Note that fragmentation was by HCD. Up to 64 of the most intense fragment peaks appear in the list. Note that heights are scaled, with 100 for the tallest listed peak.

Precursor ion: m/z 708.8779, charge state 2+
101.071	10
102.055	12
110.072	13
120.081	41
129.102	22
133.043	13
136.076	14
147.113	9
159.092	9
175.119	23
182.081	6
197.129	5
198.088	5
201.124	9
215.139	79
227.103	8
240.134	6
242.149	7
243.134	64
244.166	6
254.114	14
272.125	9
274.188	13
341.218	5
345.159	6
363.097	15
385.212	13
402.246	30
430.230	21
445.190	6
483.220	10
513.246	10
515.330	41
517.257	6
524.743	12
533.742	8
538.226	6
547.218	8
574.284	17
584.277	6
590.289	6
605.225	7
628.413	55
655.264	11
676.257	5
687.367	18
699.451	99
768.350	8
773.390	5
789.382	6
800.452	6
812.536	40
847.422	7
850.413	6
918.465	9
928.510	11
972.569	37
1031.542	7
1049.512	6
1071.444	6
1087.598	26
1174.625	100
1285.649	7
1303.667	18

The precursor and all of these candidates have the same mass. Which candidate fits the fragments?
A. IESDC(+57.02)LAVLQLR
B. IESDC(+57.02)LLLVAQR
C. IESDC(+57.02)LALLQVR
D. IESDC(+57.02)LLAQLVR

IESDC(+57.02)LALLQVR (C).

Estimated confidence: firm
Peak identities: imm Q (101.071), imm E (102.055), imm C(cam) (133.043), y1 (175.119), a2 (215.139), internal LQ (242.149), b2 (243.134), y2 (274.188), internal LQV (341.218), internal C(+57.02)LA (345.159), internal SDC(+57.02) (363.097), y3 (402.246), b4 (445.190), y4 (515.330), b5 (605.225), y5 (628.413), y6 (699.451), y7 (812.536), y8 (972.569), y9 (1087.598), y10 (1174.625), y11-H2O (1285.649), y11 (1303.667)